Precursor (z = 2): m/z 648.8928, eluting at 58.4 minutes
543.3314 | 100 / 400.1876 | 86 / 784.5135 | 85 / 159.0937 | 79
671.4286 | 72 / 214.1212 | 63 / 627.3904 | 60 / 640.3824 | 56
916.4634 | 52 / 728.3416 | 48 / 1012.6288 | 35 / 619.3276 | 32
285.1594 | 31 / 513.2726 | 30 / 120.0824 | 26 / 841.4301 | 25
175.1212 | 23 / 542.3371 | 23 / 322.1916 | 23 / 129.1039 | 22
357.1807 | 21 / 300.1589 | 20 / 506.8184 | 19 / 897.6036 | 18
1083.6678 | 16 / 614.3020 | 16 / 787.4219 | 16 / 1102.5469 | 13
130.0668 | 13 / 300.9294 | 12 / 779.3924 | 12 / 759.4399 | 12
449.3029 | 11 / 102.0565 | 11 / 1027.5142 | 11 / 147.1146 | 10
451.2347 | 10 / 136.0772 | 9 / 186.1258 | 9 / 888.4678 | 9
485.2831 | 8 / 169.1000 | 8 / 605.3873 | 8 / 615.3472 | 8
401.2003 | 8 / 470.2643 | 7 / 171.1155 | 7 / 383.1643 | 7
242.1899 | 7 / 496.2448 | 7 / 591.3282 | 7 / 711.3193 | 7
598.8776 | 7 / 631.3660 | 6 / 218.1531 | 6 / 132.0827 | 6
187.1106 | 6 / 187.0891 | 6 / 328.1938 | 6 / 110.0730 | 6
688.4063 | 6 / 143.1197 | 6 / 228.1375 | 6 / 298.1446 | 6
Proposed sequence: (+43.01)-GLADIIKPALSR (confidence 75%); else anything else (confidence 25%)
Peak assignments:
| m/z | ion |
|---|---|
| 169.1000 | PA internal |
| 175.1212 | y1 |
| 186.1258 | a2 |
| 214.1212 | b2 |
| 242.1899 | IK internal |
| 285.1594 | b3 |
| 300.1589 | LAD internal |
| 400.1876 | b4 |
| 449.3029 | y8^2 |
| 506.8184 | y9^2 |
| 513.2726 | b5 |
| 542.3371 | y10^2 |
| 543.3314 | y5 |
| 598.8776 | y11^2 |
| 640.3824 | prec-NH3^2 |
| 671.4286 | y6 |
| 784.5135 | y7 |
| 897.6036 | y8 |
| 1012.6288 | y9 |
| 1083.6678 | y10 |

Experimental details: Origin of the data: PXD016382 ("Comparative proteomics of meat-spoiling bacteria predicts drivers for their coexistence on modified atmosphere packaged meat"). Conditions of this sample: material: bacterial cells; medium: meat simulation medium; time: exponential growth phase. The proteins were cleaved with trypsin. Spectra were acquired by HCD fragmentation; the instrument was Q Exactive HF-X.